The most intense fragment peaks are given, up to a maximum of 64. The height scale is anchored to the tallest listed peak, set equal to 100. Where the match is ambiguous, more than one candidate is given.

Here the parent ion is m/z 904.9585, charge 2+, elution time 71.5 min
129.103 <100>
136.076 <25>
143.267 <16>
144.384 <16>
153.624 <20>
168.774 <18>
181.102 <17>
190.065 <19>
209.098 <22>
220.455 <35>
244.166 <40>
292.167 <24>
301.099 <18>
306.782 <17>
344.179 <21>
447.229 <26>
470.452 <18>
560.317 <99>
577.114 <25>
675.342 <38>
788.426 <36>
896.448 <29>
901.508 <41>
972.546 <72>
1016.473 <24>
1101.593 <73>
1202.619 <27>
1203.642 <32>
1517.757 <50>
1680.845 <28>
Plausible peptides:
1. KYSNNTEALLDLSQGR [confident]
Mods: none; Calculated mass: 1807.9064 Da; Share of listed intensity explained: 55%; Order not fixed by the main ion series: S3-N5, S13-R16
Ion assignments:
imm(Y): 136.08
b2: 292.17
y4: 447.23
y5: 560.32
y6: 675.34
y7: 788.43
prec-NH3++: 896.45
y8: 901.51
y9: 972.55
y10: 1101.59
y11: 1202.62
y14: 1517.76
y15: 1680.85

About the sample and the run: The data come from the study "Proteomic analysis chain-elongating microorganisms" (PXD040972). Experimental condition: organism: Clostridium kluyveri-dominated enrichment culture; material: cell pellet; medium: mineral medium. The digest was prepared with trypsin. Fragmentation by HCD; spectra measured on Q Exactive.